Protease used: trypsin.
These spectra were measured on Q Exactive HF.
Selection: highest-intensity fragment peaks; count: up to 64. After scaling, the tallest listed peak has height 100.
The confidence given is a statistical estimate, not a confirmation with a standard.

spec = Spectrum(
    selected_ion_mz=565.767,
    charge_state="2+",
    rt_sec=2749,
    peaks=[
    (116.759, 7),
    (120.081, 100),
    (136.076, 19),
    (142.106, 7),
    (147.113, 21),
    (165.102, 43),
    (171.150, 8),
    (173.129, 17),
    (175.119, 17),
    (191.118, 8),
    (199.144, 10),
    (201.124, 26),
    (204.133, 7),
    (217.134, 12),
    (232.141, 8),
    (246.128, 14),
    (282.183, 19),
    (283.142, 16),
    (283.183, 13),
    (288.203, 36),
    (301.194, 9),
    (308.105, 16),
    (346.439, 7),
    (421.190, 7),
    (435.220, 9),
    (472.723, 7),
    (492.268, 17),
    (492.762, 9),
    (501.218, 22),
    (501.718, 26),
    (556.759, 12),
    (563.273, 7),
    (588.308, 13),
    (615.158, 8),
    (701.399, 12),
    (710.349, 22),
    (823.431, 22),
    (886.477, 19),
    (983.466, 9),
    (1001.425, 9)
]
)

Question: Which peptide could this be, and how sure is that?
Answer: FC[Carbamidomethyl]LFQSNSK
Match confidence: 99%
Lower-ranked matches: none in contention

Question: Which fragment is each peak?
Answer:
m/z 147.113: y1
m/z 435.220: y4
m/z 563.273: y5
m/z 710.349: y6
m/z 823.431: y7
m/z 983.466: y8
m/z 308.105: b2
m/z 421.190: b3
m/z 556.759: prec-H2O(2+)
m/z 120.081: immonium F

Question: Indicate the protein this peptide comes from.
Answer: Serotransferrin (TF, Q29443, Bos taurus), residues 645 to 653.

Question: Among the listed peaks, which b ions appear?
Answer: b2 and b3.

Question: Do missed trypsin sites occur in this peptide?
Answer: None.